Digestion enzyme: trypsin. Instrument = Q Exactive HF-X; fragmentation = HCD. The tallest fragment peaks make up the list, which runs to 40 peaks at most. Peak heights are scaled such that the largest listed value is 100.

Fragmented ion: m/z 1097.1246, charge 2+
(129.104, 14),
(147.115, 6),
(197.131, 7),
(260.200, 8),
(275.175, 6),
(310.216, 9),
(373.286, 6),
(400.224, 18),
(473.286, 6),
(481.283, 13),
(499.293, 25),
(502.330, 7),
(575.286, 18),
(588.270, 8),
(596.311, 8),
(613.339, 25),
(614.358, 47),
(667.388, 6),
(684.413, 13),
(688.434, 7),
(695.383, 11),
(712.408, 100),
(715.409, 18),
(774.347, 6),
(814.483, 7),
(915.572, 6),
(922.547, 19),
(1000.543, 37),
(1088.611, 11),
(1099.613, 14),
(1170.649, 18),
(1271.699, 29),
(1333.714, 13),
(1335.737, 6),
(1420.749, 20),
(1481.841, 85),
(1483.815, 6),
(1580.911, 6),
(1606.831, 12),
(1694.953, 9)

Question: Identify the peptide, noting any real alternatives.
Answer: VGDKVNVPLPSGDNISVEILK - 0.99

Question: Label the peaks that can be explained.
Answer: 129.104: a2 | 147.115: y1 | 197.131: VP internal | 260.200: y2 | 310.216: VPL internal | 373.286: y3 | 400.224: b4 | 481.283: b5-18 | 499.293: b5 | 502.330: y4 | 596.311: b6-17 | 613.339: b6 | 684.413: a7 | 688.434: y6 | 695.383: b7-17 | 712.408: b7 | 922.547: b9 | 1088.611: prec-17^2 | 1271.699: y12 | 1481.841: y14 | 1580.911: y15 | 1694.953: y16
Probably mixed in: GAVSDSAWSYAVGEVTPEIQK [z=2] - 275.175: y2 | 588.270: b7 | 614.358: y5 | 715.409: y6 | 774.347: b8 | 814.483: y7 | 1000.543: y9 | 1099.613: y10 | 1170.649: y11 | 1333.714: y12 | 1420.749: y13 | 1606.831: y14